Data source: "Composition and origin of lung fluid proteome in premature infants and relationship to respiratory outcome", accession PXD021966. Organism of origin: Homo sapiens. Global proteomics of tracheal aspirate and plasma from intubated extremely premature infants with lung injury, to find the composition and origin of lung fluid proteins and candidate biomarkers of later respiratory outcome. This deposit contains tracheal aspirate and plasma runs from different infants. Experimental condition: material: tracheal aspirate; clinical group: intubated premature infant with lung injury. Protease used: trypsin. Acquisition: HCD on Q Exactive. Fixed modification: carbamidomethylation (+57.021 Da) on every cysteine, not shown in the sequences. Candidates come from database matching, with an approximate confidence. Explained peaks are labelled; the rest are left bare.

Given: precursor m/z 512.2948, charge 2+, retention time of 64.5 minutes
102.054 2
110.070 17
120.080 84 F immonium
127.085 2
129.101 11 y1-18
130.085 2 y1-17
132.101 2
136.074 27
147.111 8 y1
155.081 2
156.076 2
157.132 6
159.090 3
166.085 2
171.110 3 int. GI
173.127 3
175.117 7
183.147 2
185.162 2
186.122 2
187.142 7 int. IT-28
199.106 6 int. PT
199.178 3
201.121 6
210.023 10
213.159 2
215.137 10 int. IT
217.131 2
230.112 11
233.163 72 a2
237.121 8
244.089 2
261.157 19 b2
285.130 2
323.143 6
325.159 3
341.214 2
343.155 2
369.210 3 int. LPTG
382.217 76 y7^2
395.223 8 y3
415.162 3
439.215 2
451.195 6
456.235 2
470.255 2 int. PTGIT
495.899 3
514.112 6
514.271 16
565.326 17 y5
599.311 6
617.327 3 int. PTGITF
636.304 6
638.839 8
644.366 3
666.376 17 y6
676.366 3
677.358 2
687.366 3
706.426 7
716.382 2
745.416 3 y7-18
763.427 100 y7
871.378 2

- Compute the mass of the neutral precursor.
  1022.575 Da, found by subtracting 1.00728 from the m/z and multiplying the difference by 2.

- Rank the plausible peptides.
  FLPTGITFK
Estimated confidence: near certain

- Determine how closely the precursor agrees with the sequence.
  From the calculated m/z, 512.2973, an error of -4.9 ppm follows.

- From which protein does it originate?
  Junctional adhesion molecule A (F11R, Q9Y624), residues 89 to 97.

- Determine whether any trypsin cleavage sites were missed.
  Zero missed sites.